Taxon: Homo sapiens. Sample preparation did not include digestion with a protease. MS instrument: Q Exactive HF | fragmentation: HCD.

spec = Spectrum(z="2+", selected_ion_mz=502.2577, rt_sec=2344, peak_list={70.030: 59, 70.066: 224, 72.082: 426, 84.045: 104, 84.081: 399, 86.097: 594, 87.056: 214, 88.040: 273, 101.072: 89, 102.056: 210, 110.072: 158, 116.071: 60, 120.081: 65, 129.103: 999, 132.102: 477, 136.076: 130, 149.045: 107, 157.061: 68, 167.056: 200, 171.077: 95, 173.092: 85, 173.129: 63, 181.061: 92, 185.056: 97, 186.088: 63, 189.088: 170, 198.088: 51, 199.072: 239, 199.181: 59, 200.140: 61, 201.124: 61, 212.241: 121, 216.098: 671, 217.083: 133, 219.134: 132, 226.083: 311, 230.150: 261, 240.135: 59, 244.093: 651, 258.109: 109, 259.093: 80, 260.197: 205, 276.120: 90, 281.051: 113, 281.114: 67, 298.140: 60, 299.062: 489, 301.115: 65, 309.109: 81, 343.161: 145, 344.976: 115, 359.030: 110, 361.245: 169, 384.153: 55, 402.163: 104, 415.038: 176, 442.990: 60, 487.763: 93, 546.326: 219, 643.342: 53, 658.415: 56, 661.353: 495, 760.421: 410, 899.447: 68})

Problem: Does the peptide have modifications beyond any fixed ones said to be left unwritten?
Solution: None.

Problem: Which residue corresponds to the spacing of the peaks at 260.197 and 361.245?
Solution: That is a gap of 101.048, so it matches threonine (T) (residue mass 101.048).

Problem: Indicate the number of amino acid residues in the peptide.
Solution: 9 amino acid residues.

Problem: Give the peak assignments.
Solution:
* 132.10 = y1+ +L
* 260.20 = y2+ +K
* 361.25 = y3+ +T
* 546.33 = y5+ +GQ
* 661.35 = y6+ +D
* 760.42 = y7+ +V
* 244.09 = b2+ +NE
* 343.16 = b3+ +V
* 643.34 = y6-H2O+
* 226.08 = b2-H2O+
* 87.06 = a1+
* 216.10 = a2+
* 186.09 = internal GQ
* 230.15 = internal TK
* 301.12 = internal DGQ
* 402.16 = internal DGQT
* 72.08 = immonium V
* 84.05 = immonium E-H2O
* 84.08 = immonium K-NH3
* 86.10 = immonium L/I
* 88.04 = immonium D
* 101.07 = immonium Q
* 102.06 = immonium E

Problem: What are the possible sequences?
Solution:
1. NEVDGQTKL (secure)